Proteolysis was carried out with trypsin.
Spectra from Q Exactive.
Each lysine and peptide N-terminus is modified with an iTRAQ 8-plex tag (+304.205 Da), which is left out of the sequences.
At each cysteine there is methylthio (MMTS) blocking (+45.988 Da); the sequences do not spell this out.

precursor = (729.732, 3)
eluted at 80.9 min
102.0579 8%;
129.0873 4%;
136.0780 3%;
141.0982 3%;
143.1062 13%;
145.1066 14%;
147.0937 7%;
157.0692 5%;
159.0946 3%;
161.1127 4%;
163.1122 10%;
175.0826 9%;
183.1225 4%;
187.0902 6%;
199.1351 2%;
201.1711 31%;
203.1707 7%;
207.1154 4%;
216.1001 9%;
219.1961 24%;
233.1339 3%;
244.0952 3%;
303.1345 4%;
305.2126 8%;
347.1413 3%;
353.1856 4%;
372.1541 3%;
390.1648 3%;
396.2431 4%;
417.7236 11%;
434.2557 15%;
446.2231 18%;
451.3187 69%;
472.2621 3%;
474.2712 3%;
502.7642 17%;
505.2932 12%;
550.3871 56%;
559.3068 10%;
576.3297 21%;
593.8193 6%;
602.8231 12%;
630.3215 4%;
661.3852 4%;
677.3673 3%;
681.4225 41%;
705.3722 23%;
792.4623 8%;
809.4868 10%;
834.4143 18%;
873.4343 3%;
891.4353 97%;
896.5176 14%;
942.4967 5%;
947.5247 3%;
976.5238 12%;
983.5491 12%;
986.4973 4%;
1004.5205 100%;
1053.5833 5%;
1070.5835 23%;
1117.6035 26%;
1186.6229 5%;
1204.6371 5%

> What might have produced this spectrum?
EAAEEGLISSSQMVK (confidence 0.99)

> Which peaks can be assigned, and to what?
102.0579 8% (?);
129.0873 4% (?);
136.0780 3% (?);
141.0982 3% (?);
143.1062 13% (?);
145.1066 14% (?);
147.0937 7% (?);
157.0692 5% (?);
159.0946 3% (?);
161.1127 4% (?);
163.1122 10% (?);
175.0826 9% (?);
183.1225 4% (?);
187.0902 6% (?);
199.1351 2% (?);
201.1711 31% (?);
203.1707 7% (?);
207.1154 4% (?);
216.1001 9% (internal SQ);
219.1961 24% (?);
233.1339 3% (?);
244.0952 3% (?);
303.1345 4% (?);
305.2126 8% (intact tag);
347.1413 3% (internal SQM);
353.1856 4% (?);
372.1541 3% (?);
390.1648 3% (internal SSSQ);
396.2431 4% (?);
417.7236 11% (?);
434.2557 15% (b(1)+);
446.2231 18% (?);
451.3187 69% (y(1)+);
472.2621 3% (?);
474.2712 3% (?);
502.7642 17% (?);
505.2932 12% (b(2)+);
550.3871 56% (y(2)+);
559.3068 10% (?);
576.3297 21% (b(3)+);
593.8193 6% (?);
602.8231 12% (?);
630.3215 4% (?);
661.3852 4% (?);
677.3673 3% (?);
681.4225 41% (y(3)+);
705.3722 23% (b(4)+);
792.4623 8% (y(4)-NH3+);
809.4868 10% (y(4)+);
834.4143 18% (b(5)+);
873.4343 3% (b(6)-H2O+);
891.4353 97% (b(6)+);
896.5176 14% (y(5)+);
942.4967 5% (?);
947.5247 3% (?);
976.5238 12% (a(7)+);
983.5491 12% (y(6)+);
986.4973 4% (?);
1004.5205 100% (b(7)+);
1053.5833 5% (?);
1070.5835 23% (y(7)+);
1117.6035 26% (b(8)+);
1186.6229 5% (b(9)-H2O+);
1204.6371 5% (b(9)+)